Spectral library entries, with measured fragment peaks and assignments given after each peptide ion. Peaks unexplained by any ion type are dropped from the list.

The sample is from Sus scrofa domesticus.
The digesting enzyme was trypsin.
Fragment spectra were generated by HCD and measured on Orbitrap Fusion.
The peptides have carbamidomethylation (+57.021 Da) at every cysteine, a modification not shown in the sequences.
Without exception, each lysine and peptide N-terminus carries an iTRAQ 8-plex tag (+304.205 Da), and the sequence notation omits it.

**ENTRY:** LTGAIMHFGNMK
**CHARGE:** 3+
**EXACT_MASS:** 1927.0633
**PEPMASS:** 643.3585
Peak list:
moz=110.072 | rel=100 | ann=Imm-H; moz=230.113 | rel=6 | ann=int. TGA; moz=257.139 | rel=7 | ann=int. HF-28; moz=269.105 | rel=9 | ann=int. MH; moz=285.135 | rel=9 | ann=int. HF; moz=390.297 | rel=6 | ann=a1
moz=418.294 | rel=29 | ann=b1; moz=451.313 | rel=46 | ann=y1; moz=514.796 | rel=10 | ann=b7^2+; moz=576.362 | rel=23 | ann=b3; moz=582.355 | rel=9 | ann=y2; moz=619.402 | rel=16 | ann=a4
moz=647.399 | rel=75 | ann=b4; moz=696.394 | rel=7 | ann=y3; moz=732.489 | rel=11 | ann=a5; moz=753.417 | rel=27 | ann=y4; moz=760.484 | rel=66 | ann=b5; moz=891.524 | rel=43 | ann=b6
moz=900.490 | rel=24 | ann=y5; moz=1037.544 | rel=8 | ann=y6
Conf.: 99%